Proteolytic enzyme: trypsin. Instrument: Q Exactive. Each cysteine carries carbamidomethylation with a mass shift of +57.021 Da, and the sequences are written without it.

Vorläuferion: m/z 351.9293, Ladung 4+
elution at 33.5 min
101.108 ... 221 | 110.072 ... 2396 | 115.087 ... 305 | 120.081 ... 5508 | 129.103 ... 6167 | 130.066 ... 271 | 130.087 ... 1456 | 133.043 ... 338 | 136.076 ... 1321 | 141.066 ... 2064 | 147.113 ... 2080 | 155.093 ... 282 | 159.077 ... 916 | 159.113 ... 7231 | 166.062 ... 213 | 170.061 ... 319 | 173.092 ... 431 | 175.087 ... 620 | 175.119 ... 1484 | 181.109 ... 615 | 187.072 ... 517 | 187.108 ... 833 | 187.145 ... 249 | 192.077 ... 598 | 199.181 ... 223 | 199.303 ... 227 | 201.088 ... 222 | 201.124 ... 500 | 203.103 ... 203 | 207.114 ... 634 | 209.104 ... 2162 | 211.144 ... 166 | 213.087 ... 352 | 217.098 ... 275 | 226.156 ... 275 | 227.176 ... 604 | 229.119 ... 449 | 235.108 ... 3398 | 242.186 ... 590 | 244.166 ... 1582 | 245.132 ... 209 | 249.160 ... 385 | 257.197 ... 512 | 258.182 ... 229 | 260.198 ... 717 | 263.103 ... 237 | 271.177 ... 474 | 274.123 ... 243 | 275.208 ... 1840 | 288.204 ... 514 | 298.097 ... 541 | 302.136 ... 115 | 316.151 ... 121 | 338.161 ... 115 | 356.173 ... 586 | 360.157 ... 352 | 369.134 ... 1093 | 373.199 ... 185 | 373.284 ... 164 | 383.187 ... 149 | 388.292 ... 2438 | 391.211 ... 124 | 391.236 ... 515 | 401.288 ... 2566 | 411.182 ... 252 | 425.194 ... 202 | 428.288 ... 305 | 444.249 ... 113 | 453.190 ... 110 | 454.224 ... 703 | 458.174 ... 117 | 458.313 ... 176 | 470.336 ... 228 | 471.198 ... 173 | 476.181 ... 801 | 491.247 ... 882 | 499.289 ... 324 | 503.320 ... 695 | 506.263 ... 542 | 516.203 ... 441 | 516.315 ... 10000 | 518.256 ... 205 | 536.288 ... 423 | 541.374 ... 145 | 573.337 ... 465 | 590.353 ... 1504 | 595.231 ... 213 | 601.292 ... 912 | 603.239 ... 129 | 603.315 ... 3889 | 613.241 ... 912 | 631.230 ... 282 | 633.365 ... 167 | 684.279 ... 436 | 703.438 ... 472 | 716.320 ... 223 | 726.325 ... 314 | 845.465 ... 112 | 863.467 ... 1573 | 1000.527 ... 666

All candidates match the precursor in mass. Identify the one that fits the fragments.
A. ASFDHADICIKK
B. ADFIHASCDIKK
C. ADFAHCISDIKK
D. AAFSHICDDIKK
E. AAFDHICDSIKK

The answer is ADFAHCISDIKK, option C. b and y ions matched in the spectrum: 4 for A, 6 for B, 10 for C, 4 for D and 7 for E.

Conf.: near certain
What each peak is: {"immonium K": 101.108, "immonium H": 110.072, "immonium F": 120.081, "y1-18": 129.103, "y1-17": 130.087, "immonium C(cam)": 133.043, "y1": 147.113, "a2": 159.077, "b2": 187.072, "y2-18": 257.197, "y2-17": 258.182, "y2": 275.208, "internal ISD": 316.151, "internal FAH": 356.173, "internal AHC": 369.134, "y3": 388.292, "internal HCI": 411.182, "internal SDIK": 444.249, "internal DFAH": 471.198, "internal CISD": 476.181, "y4": 503.320, "internal FAHC": 516.203, "y9^2": 536.288, "y5": 590.353, "y6": 703.438, "y7-18": 845.465, "y7": 863.467, "y8": 1000.527}